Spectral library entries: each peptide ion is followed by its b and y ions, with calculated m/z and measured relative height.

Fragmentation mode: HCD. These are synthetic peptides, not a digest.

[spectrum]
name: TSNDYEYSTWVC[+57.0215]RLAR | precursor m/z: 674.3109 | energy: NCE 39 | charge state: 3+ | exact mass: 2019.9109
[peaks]
(175.119, 649) <y1>
(189.087, 320) <b2>
(246.156, 100) <y2>
(338.190, 30) <y5(2+)>
(359.240, 110) <y3>
(387.724, 40) <y6(2+)>
(418.157, 60) <b4>
(480.763, 110) <y7(2+)>
(515.341, 30) <y4>
(531.287, 160) <y8(2+)>
(574.803, 410) <y9(2+)>
(656.335, 999) <y10(2+)>
(675.372, 50) <y5>
(720.856, 719) <y11(2+)>
(774.440, 60) <y6>
(802.388, 829) <y12(2+)>
(859.901, 310) <y13(2+)>
(916.923, 250) <y14(2+)>
(960.439, 100) <y15(2+)>
(1148.599, 30) <y9>

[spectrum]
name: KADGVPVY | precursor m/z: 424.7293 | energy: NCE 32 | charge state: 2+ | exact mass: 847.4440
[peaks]
(182.081, 490) <y1>
(200.139, 10) <b2>
(281.150, 30) <y2>
(284.658, 20) <b6(2+)>
(315.166, 80) <b3>
(372.188, 50) <b4>
(378.202, 40) <y3>
(471.256, 999) <b5>
(568.309, 110) <b6>
(667.377, 150) <b7>

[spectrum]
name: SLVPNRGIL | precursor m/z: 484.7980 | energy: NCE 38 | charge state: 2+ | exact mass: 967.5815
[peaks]
(132.102, 30) <y1>
(201.123, 500) <b2>
(300.192, 10) <b3>
(335.206, 110) <y6(2+)>
(441.282, 20) <y8(2+)>
(458.309, 30) <y4>
(572.352, 90) <y5>
(669.404, 999) <y6>
(768.473, 150) <y7>

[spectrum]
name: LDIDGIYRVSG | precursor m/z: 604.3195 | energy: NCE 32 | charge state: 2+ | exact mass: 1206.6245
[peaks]
(163.071, 60) <y2>
(229.118, 480) <b2>
(342.202, 30) <b3>
(418.241, 110) <y4>
(457.229, 40) <b4>
(473.753, 10) <b8(2+)>
(514.251, 50) <b5>
(581.304, 490) <y5>
(694.388, 110) <y6>
(751.410, 959) <y7>
(866.437, 999) <y8>
(946.499, 50) <b8>
(979.521, 400) <y9>
(1045.568, 20) <b9>
(1094.548, 260) <y10>

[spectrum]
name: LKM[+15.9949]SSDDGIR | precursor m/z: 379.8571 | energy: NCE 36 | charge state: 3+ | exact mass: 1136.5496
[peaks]
(175.119, 849) <y1>
(195.114, 100) <b3(2+)>
(242.186, 80) <b2>
(288.203, 150) <y2>
(345.224, 999) <y3>
(460.251, 440) <y4>
(575.278, 200) <y5>
(662.310, 30) <y6>
(749.342, 130) <y7>

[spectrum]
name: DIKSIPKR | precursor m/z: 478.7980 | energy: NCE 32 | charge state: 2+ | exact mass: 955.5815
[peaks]
(175.119, 390) <y1>
(229.118, 78) <b2>
(357.213, 31) <b3>
(364.742, 624) <y6(2+)>
(400.267, 328) <y3>
(421.285, 484) <y7(2+)>
(444.245, 62) <b4>
(513.351, 156) <y4>
(557.329, 31) <b5>
(600.383, 999) <y5>
(728.478, 343) <y6>

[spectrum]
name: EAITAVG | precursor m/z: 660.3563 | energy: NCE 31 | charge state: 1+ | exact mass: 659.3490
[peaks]
(175.108, 450) <y2>
(201.087, 999) <b2>
(314.171, 440) <b3>
(347.193, 120) <y4>
(415.219, 280) <b4>
(486.256, 589) <b5>
(585.324, 160) <b6>

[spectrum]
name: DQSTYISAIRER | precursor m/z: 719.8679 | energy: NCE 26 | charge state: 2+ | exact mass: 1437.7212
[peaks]
(175.119, 70) <y1>
(244.093, 40) <b2>
(304.162, 10) <y2>
(554.809, 20) <y9(2+)>
(598.325, 30) <y10(2+)>
(644.384, 10) <y5>
(662.354, 999) <y11(2+)>
(731.416, 30) <y6>
(844.500, 20) <y7>
(1195.643, 20) <y10>
(1264.617, 60) <b11>

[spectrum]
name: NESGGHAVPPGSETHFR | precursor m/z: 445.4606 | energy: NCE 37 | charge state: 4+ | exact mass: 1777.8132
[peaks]
(175.119, 290) <y1>
(230.127, 160) <y3(2+)>
(244.093, 120) <b2>
(280.651, 110) <y4(2+)>
(291.617, 40) <b6(2+)>
(310.819, 50) <y8(3+)>
(322.187, 320) <y2>
(327.136, 20) <b7(2+)>
(343.170, 130) <y9(3+)>
(345.172, 20) <y5(2+)>
(388.688, 80) <y6(2+)>
(417.199, 190) <y7(2+)>
(459.246, 310) <y3>
(465.725, 999) <y8(2+)>
(514.251, 609) <y9(2+)>
(560.294, 569) <y4>
(653.264, 40) <b7>
(689.337, 200) <y5>
(776.369, 330) <y6>
(833.390, 949) <y7>
(930.443, 759) <y8>
(1027.496, 60) <y9>

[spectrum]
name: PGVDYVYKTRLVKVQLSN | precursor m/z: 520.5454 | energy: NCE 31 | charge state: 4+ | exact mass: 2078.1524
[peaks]
(133.061, 999) <y1>
(155.081, 203) <b2>
(220.093, 364) <y2>
(254.150, 135) <b3>
(333.177, 27) <y3>
(369.177, 405) <b4>
(393.877, 27) <b10(3+)>
(394.237, 13) <y7(2+)>
(461.235, 27) <y4>
(464.594, 27) <b12(3+)>
(483.624, 40) <y12(3+)>
(507.293, 81) <b13(3+)>
(532.240, 446) <b5>
(540.315, 27) <b14(3+)>
(571.002, 81) <y14(3+)>
(579.354, 297) <y10(2+)>
(583.002, 54) <b15(3+)>
(590.311, 54) <b10(2+)>
(609.344, 54) <y15(3+)>
(620.696, 122) <b16(3+)>
(631.309, 149) <b6>
(642.367, 67) <y16(3+)>
(643.401, 189) <y11(2+)>
(646.854, 40) <b11(2+)>
(649.707, 175) <b17(3+)>
(661.374, 310) <y17(3+)>
(688.399, 81) <y6>
(696.388, 135) <b12(2+)>
(724.933, 324) <y12(2+)>
(760.435, 54) <b13(2+)>
(774.467, 40) <y13(2+)>
(809.969, 27) <b14(2+)>
(855.999, 27) <y14(2+)>
(873.999, 27) <b15(2+)>
(913.512, 81) <y15(2+)>

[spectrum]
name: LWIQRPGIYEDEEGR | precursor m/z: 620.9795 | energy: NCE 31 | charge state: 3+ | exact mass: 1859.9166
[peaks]
(175.119, 30) <y1>
(232.140, 70) <y2>
(300.171, 180) <b2>
(361.183, 40) <y3>
(490.226, 80) <y4>
(582.762, 10) <y10(2+)>
(605.253, 60) <y5>
(660.813, 50) <y11(2+)>
(724.842, 240) <y12(2+)>
(734.295, 40) <y6>
(781.384, 999) <y13(2+)>
(851.489, 10) <b7>
(874.424, 210) <y14(2+)>
(897.358, 40) <y7>
(964.573, 10) <b8>
(1164.517, 70) <y10>